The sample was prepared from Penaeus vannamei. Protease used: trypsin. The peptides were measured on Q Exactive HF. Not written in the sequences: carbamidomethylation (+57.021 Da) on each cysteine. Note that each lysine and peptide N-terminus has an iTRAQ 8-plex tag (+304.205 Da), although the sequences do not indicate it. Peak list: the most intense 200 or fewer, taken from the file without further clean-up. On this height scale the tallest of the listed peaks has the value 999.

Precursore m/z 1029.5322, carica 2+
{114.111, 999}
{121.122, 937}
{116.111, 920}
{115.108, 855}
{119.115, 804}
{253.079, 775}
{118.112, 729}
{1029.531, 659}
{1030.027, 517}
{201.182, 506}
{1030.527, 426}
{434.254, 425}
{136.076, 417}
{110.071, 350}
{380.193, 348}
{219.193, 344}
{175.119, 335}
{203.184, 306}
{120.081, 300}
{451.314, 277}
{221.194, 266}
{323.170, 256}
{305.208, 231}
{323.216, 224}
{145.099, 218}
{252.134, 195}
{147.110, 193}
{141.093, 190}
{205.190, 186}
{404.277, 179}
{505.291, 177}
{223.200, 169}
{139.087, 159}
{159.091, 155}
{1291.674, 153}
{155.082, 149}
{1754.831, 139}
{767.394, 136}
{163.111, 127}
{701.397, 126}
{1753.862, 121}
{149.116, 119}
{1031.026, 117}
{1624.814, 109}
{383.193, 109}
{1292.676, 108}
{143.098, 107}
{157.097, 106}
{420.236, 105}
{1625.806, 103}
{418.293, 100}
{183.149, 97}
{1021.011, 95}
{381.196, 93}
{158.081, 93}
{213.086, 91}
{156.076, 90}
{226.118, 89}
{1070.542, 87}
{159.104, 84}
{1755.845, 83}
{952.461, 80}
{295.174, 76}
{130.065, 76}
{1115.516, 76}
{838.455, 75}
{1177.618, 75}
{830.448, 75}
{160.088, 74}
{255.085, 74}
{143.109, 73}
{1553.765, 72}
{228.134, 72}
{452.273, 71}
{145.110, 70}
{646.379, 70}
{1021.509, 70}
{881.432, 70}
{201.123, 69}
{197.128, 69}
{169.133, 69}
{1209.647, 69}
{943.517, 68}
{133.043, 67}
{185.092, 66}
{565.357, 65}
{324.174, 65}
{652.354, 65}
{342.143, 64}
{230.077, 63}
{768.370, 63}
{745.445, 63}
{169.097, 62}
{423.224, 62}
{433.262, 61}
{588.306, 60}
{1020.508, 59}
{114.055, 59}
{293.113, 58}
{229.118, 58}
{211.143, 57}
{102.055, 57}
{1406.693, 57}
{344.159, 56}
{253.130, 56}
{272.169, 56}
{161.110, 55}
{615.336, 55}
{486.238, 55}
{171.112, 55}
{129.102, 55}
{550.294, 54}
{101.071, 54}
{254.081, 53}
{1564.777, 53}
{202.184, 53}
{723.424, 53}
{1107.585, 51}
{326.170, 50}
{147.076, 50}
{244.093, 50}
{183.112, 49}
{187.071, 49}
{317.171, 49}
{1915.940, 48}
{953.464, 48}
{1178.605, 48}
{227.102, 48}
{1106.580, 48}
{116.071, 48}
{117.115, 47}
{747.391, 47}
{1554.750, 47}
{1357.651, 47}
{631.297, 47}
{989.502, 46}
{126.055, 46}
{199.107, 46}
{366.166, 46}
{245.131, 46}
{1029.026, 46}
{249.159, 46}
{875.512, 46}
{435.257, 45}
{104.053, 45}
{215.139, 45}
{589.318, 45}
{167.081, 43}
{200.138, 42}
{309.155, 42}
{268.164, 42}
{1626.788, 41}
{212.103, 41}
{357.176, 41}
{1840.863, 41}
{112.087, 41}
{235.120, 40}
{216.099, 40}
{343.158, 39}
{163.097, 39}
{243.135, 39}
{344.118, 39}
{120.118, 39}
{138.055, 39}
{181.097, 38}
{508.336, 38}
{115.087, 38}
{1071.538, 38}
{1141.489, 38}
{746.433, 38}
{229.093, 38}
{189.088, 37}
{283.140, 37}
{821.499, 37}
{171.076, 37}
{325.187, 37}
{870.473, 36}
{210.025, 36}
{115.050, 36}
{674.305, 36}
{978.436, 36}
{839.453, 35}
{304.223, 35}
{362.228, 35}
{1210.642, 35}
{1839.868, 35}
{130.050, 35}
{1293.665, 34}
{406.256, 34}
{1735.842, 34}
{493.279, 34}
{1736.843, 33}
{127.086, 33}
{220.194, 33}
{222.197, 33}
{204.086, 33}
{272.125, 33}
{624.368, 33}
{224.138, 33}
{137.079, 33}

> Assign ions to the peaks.
y1 at 175.12, y6 at 588.31, y7 at 701.40, y8 at 830.45, y9 at 943.52, y10 at 1106.58, y11 at 1177.62, y11++ at 589.32, y12 at 1291.67, y13 at 1406.69, y14 at 1553.77, y15 at 1624.81, b1 at 434.25, b2 at 505.29, b3 at 652.35, b4 at 767.39, b5 at 881.43, b6 at 952.46, b7 at 1115.52, b9 at 1357.65, y3-NH3 at 344.16, y14-H2O++ at 768.37, a1 at 406.26, a3 at 624.37, precursor-H2O++ at 1020.51, precursor-NH3++ at 1021.01, precursor++ at 1029.53, internal LGG at 228.13, internal ELGG at 357.18, immonium E at 102.06, immonium R-NH3 at 112.09, immonium Y at 136.08, reporter ion at 114.11, reporter ion at 115.11, reporter ion at 116.11, reporter ion at 117.12, reporter ion at 118.11, reporter ion at 119.12, reporter ion at 120.12, reporter ion at 121.12, immonium Y isotope at 137.08, b1 isotope at 435.26, b6 isotope at 953.46, precursor-NH3++ isotope at 1021.51, precursor++ isotope at 1030.03, precursor++ 2nd isotope at 1030.53, precursor++ 3rd isotope at 1031.03, y10 isotope at 1107.59, y12 isotope at 1292.68, y15 isotope at 1625.81

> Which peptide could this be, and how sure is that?
EAFN(deam)NAYLELGGLGER
P(correct): 0.99
Other candidates: none